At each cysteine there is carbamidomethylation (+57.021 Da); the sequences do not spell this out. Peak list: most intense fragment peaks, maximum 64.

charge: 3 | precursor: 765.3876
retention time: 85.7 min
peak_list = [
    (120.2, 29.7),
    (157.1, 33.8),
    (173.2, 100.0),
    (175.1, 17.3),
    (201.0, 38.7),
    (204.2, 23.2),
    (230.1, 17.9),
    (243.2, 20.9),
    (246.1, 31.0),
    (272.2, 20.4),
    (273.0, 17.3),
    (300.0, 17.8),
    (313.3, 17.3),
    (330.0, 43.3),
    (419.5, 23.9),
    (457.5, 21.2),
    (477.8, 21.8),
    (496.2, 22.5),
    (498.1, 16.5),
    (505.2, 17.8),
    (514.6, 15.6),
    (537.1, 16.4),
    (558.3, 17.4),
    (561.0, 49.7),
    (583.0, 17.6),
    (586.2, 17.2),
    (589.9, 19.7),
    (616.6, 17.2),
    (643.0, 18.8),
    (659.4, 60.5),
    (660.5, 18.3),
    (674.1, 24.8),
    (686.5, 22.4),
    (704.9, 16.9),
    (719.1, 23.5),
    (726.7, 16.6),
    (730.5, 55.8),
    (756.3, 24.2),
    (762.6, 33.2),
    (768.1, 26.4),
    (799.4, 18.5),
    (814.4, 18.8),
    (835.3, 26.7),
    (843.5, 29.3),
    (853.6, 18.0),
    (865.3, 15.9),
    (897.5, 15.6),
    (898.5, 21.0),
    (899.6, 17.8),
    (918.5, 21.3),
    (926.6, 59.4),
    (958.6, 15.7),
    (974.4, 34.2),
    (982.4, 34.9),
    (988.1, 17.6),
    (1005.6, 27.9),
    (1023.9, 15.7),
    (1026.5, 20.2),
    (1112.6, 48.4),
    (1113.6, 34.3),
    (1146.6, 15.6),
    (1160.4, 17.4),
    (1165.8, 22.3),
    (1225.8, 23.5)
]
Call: TVELMLMNHLPGDLAAMGQPR
Chance of being right: 0.99
Mods: none | Chemical formula: C98H164N28O29S3 | Intensity explained: 40% | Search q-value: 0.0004 | Observed mass: 2293.141 Da
Annotated peaks: 175.1 [y(1)] | 272.2 [y(2)] | 457.5 [y(4)] | 659.4 [y(6)] | 730.5 [y(7)] | 843.5 [y(8)] | 958.6 [y(9)] | 1112.6 [y(11)] | 1225.8 [y(12)] | 926.6 [y(17)^2] | 726.7 [b(13)^2] | 157.1 [y(1)-18] | 583.0 [b(10)-18^2] | 173.2 [a(2)] | 201.0 [b(2) or y(3)^2] | 330.0 [b(3) or y(6)^2] | 660.5 [y(6) M+1] | 1113.6 [y(11) M+1]

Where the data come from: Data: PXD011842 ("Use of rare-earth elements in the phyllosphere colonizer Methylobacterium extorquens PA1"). Species sampled: Methylorubrum extorquens PA1. The sample: strain: PA1; material: bacterial cells. The protease used was trypsin. Mass spectrometer: Orbitrap Fusion. Fragmentation method: HCD. Fragments were measured at unit resolution, so match them within 0.5 m/z.